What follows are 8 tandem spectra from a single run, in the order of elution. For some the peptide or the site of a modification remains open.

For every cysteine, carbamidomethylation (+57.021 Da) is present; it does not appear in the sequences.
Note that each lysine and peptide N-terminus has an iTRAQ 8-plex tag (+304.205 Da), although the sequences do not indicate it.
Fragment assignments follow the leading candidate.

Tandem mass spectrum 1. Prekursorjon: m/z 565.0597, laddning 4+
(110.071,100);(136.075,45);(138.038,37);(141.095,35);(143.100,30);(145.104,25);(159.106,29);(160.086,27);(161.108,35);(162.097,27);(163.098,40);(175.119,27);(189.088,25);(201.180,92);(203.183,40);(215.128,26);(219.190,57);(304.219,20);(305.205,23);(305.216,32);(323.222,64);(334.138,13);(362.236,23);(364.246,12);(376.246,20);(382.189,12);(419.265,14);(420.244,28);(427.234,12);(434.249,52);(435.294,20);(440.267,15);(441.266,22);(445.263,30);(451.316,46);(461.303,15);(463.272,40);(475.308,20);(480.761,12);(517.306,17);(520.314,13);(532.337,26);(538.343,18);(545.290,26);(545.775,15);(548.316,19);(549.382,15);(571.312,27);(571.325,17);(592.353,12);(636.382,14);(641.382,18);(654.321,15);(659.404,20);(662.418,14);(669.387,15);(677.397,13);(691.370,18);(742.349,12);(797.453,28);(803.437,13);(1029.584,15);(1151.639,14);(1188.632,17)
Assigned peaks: none made
Call: unassigned

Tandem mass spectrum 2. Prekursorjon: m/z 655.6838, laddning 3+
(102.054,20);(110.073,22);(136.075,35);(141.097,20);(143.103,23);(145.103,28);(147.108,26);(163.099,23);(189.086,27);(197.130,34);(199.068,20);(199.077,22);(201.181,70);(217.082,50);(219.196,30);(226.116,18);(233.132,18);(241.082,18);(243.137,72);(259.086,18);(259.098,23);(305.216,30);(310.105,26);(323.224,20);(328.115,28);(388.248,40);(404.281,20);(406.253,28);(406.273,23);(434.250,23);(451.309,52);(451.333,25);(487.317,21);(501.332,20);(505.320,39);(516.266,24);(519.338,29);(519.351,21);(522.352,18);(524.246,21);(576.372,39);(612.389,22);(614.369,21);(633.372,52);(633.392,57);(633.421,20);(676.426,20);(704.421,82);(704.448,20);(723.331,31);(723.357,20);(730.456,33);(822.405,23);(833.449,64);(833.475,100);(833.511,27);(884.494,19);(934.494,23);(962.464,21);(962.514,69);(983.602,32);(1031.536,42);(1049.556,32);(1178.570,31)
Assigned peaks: none made
Call: unassigned

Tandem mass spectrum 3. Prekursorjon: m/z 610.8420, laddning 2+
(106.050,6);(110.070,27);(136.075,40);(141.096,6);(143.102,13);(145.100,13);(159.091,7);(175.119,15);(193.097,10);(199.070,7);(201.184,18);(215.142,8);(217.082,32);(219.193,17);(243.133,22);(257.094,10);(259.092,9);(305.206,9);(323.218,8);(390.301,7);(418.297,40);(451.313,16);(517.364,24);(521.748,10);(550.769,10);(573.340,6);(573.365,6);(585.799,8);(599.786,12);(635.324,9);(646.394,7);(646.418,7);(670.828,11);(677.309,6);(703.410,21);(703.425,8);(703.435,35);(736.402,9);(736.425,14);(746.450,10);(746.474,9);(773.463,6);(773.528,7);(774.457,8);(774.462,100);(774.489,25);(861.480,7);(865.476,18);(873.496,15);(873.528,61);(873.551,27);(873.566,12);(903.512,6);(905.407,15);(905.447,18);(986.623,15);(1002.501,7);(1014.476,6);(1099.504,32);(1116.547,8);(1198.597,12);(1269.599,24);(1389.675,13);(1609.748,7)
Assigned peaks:
- y1, 106.050
- b1, 418.297
- b2, 517.364
- b3, 646.418
- b4, 703.425
- b5, 774.462
- b6, 873.528
- b7, 986.623
- y2-18, 217.082
- a1, 390.301
- a5, 746.474
Call: IVEGAVLES
Probability correct: 95%
Modified residues: only the fixed ones
Monoisotopic mass: 1219.6967 Da
Explained intensity: 30%

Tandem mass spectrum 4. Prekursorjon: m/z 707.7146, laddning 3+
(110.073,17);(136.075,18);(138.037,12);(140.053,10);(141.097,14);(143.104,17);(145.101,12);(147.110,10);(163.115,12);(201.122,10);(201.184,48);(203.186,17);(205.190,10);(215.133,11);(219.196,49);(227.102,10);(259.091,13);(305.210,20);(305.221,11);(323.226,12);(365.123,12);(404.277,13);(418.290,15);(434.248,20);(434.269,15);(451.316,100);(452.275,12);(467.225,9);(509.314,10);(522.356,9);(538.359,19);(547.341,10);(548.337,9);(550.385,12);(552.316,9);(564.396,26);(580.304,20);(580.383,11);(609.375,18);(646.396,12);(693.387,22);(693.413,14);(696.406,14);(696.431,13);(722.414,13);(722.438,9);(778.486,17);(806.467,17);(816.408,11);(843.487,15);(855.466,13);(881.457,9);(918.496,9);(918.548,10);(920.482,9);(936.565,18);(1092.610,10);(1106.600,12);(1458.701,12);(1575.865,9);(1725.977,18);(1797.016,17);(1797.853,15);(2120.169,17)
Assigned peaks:
- y1, 451.316
- y2, 538.359
- y3, 609.375
- y4-18, 722.414
Call: DDDDLSIRFMASK
Probability correct: 20%
Close rivals: LENM(ox)NGRQATYAK picked at isotope +1, 5%

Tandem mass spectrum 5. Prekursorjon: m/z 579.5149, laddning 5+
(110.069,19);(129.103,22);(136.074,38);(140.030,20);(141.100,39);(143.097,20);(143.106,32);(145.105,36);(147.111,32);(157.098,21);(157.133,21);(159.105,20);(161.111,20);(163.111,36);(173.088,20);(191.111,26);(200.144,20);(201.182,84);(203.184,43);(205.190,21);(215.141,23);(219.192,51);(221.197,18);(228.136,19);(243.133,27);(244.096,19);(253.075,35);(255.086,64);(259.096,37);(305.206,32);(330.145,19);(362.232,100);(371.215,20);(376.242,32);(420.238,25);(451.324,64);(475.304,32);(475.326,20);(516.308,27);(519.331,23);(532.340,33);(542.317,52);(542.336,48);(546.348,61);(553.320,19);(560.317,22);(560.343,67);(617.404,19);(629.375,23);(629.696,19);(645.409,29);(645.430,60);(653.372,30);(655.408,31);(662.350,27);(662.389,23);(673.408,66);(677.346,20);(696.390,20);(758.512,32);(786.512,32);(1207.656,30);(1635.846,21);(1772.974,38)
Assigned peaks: none made
Call: unidentified

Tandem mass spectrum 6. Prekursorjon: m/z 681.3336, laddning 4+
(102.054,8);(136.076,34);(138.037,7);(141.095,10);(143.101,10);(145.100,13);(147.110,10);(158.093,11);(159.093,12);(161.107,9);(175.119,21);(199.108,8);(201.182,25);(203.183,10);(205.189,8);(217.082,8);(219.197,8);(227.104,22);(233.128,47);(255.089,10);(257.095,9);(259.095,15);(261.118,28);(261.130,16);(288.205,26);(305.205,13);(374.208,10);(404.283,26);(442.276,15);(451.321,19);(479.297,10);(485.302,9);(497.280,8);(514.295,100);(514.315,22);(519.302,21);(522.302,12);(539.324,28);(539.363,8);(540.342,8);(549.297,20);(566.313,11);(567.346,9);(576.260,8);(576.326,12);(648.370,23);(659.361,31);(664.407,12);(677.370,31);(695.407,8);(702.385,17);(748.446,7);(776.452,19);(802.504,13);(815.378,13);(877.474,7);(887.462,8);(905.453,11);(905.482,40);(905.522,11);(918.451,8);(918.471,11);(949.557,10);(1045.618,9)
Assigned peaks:
- y1, 175.119
- y2, 288.205
- y4, 514.295
- y7, 815.378
- b1, 404.283
- b2, 519.302
- b3, 576.326
- b4, 677.370
- b5, 776.452
- b6, 905.482
- y1-17, 158.093
- y4-17, 497.280
- b4-18, 659.361
- b6-18, 887.462
- a5, 748.446
- internal IPY, 374.208
- internal PYISD, 576.260
- immonium E, 102.054
- immonium Y, 136.076
Call: VDGTVEIPYISDENAGEDPELR
Probability correct: 90%
Modified residues: only the fixed ones
Monoisotopic mass: 2721.3288 Da
Explained intensity: 42%

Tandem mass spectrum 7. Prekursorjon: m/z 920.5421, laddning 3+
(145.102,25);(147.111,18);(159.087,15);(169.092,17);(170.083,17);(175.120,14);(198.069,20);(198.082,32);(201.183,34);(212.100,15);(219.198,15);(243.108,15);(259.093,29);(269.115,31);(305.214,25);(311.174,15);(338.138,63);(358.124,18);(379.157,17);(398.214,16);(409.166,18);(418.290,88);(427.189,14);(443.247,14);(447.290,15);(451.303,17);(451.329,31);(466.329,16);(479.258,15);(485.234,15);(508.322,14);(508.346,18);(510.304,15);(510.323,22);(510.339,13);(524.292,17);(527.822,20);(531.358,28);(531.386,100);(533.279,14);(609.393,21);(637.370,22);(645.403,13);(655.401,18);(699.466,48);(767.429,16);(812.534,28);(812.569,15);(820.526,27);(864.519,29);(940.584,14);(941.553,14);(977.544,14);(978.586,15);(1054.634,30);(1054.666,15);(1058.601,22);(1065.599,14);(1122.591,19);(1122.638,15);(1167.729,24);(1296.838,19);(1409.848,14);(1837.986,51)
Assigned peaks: none made
Call: none found

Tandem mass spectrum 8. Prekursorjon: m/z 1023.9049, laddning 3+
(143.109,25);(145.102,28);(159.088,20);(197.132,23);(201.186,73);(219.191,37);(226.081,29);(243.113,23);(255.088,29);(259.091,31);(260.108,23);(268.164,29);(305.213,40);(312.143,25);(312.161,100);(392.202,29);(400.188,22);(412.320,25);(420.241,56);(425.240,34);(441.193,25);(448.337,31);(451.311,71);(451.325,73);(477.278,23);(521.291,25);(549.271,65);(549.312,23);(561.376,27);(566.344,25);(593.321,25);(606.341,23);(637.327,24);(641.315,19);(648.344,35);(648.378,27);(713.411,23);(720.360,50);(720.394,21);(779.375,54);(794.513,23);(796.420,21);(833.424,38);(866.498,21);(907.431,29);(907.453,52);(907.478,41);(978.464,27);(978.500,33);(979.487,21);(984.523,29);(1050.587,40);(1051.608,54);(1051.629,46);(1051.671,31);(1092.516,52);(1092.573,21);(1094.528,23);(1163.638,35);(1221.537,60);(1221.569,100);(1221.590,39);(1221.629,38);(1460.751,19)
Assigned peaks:
- y1, 451.311
- y2, 566.344
- y3, 713.411
- y7, 1051.608
- b3, 648.344
- b5, 907.453
- b6, 978.500
- b7, 1092.516
- b8, 1221.569
- y2-17, 549.312
- a2, 521.291
- internal LPG, 268.164
- internal PVDL, 425.240
- intact tag, 305.213
Call: EDVMQANEPVDLFLLPGLAFDK
Probability correct: 90%
Modified residues: only the fixed ones
Monoisotopic mass: 3068.6354 Da
Explained intensity: 26%

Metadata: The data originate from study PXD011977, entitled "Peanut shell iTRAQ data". The specimen is from Arachis hypogaea. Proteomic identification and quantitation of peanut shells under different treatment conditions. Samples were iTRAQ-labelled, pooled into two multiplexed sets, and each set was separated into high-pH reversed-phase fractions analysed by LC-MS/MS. The sample: run type: fraction series; material: shell; extract: high-pH reversed-phase peptide fraction; itraq channels: mixed treatment conditions. Cleaved with trypsin. Instrument = TripleTOF 5600.